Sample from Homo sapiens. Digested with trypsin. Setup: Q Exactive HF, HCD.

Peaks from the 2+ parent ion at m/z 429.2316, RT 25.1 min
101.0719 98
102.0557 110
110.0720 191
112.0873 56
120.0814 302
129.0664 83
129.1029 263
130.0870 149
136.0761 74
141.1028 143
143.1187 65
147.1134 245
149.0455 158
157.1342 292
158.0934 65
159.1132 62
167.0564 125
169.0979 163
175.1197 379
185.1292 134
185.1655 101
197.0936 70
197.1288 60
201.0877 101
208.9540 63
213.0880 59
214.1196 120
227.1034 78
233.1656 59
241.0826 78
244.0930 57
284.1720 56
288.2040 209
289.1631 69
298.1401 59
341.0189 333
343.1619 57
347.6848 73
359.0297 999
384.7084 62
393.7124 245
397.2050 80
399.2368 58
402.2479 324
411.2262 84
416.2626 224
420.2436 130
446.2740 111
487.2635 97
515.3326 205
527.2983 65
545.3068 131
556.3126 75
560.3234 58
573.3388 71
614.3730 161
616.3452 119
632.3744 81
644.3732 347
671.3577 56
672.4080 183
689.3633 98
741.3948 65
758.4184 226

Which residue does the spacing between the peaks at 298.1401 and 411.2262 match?
That is a gap of 113.0861, so it matches leucine or isoleucine (L/I) (residue mass 113.0841).

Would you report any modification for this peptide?
The answer is no.

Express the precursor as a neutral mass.
(m/z − 1.00728) × 2 = 856.449 Da.

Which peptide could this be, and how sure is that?
APELYHK (99%)

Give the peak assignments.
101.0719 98 ?
102.0557 110 Imm-E
110.0720 191 Imm-H
112.0873 56 ?
120.0814 302 ?
129.0664 83 ?
129.1029 263 y1-H2O
130.0870 149 y1-NH3
136.0761 74 Imm-Y
141.1028 143 a2
143.1187 65 ?
147.1134 245 y1
149.0455 158 ?
157.1342 292 ?
158.0934 65 ?
159.1132 62 ?
167.0564 125 ?
169.0979 163 b2
175.1197 379 ?
185.1292 134 ?
185.1655 101 ?
197.0936 70 ?
197.1288 60 ?
201.0877 101 ?
208.9540 63 ?
213.0880 59 ?
214.1196 120 ?
227.1034 78 ?
233.1656 59 ?
241.0826 78 ?
244.0930 57 ?
284.1720 56 y2
288.2040 209 ?
289.1631 69 ?
298.1401 59 b3
341.0189 333 ?
343.1619 57 ?
347.6848 73 ?
359.0297 999 ?
384.7084 62 y6-H2O++
393.7124 245 y6++
397.2050 80 ?
399.2368 58 ?
402.2479 324 ?
411.2262 84 b4
416.2626 224 ?
420.2436 130 ?
446.2740 111 ?
487.2635 97 ?
515.3326 205 ?
527.2983 65 ?
545.3068 131 ?
556.3126 75 ?
560.3234 58 y4
573.3388 71 ?
614.3730 161 ?
616.3452 119 ?
632.3744 81 ?
644.3732 347 ?
671.3577 56 y5-H2O
672.4080 183 ?
689.3633 98 y5
741.3948 65 ?
758.4184 226 ?

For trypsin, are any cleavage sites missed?
Zero missed sites.